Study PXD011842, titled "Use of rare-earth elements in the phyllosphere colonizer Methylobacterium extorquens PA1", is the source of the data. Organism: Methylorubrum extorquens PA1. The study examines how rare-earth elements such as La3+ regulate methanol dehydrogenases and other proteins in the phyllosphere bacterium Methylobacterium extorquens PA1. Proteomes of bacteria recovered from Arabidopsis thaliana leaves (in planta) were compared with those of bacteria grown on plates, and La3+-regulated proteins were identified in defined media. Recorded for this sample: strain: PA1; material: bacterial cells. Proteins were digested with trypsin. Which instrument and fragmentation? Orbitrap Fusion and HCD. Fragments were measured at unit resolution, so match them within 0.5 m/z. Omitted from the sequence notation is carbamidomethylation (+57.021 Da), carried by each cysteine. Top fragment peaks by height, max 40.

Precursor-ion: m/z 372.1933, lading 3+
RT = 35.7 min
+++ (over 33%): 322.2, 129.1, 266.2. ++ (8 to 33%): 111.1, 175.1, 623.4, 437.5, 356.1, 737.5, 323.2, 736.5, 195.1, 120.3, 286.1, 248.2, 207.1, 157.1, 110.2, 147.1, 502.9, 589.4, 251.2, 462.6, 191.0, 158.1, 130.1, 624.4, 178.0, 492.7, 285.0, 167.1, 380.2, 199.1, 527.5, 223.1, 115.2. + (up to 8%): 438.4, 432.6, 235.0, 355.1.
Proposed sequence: LAGHLADDFR
Certainty: 98%
PTMs: none
Precursor mass error: +1.2 ppm
Bond coverage: 4 of 9
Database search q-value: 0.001
Precursor neutral mass: 1113.558 Da
Residues the ladder does not order: L1-H4, A6-D8
What each peak is:
110.2  imm H
120.3  imm F
175.1  y1
322.2  y2
437.5  y7^2+ or y3
623.4  y5
624.4  y5 iso1
736.5  y6